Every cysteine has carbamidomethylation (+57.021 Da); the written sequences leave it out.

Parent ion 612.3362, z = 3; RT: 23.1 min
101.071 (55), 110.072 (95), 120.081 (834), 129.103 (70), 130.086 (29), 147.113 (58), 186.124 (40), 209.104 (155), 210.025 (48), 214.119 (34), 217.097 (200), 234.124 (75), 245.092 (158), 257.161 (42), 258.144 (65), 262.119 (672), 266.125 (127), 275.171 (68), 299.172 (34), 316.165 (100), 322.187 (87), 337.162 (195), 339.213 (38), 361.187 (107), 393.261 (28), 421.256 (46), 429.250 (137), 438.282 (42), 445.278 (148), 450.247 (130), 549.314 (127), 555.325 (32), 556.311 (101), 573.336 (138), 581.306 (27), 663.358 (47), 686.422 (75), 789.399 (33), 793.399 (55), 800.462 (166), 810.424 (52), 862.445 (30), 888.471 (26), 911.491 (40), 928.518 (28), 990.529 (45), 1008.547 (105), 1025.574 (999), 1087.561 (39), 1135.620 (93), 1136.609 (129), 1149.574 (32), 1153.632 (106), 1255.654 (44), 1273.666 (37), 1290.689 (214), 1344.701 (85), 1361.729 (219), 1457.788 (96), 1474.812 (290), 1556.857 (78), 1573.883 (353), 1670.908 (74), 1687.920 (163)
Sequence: FNVIAHQPQNIQGLQK
P(correct): 99%
Theoretical neutral mass: 1833.9850 Da; Cleavages seen: 14 of 15; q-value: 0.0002; Source protein: Ribosomal protein S17, putative (ACA1_292890, L8HL46); Location: 139-154; Protein's organism: Acanthamoeba castellanii; Precursor neutral mass: 1833.987 Da
Peaks accounted for: 101.071 [Imm-Q], 110.072 [Imm-H], 120.081 [Imm-F], 129.103 [y1-H2O+], 130.086 [y1-NH3+], 147.113 [y1+], 186.124 [internal-NV-CO], 209.104 [internal-AH], 214.119 [internal-NV], 234.124 [a2+], 245.092 [b2-NH3+], 257.161 [y2-H2O+], 258.144 [y2-NH3+], 262.119 [b2+], 266.125 [internal-HQ], 275.171 [y2+], 299.172 [internal-IQG], 322.187 [internal-IAH], 337.162 [internal-AHQ], 361.187 [b3+], 421.256 [internal-VIAH], 445.278 [y4+], 450.247 [internal-IAHQ], 556.311 [y5-NH3+], 573.336 [y5+], 581.306 [internal-PQNIQ], 686.422 [y6+], 793.399 [b7-NH3+], 800.462 [y7+], 810.424 [b7+], 911.491 [y8-NH3+], 928.518 [y8+], 1008.547 [y9-NH3+], 1025.574 [y9+], 1136.609 [y10-NH3+], 1149.574 [b10+], 1153.632 [y10+], 1273.666 [y11-NH3+], 1290.689 [y11+], 1344.701 [y12-NH3+], 1361.729 [y12+], 1457.788 [y13-NH3+], 1474.812 [y13+], 1556.857 [y14-NH3+], 1573.883 [y14+], 1687.920 [y15+]

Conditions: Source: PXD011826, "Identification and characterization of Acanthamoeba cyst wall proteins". Biological source: Acanthamoeba castellanii str. Neff. Sample conditions: strain: Neff; material: purified mature cyst walls. Peptides were generated by digestion with trypsin.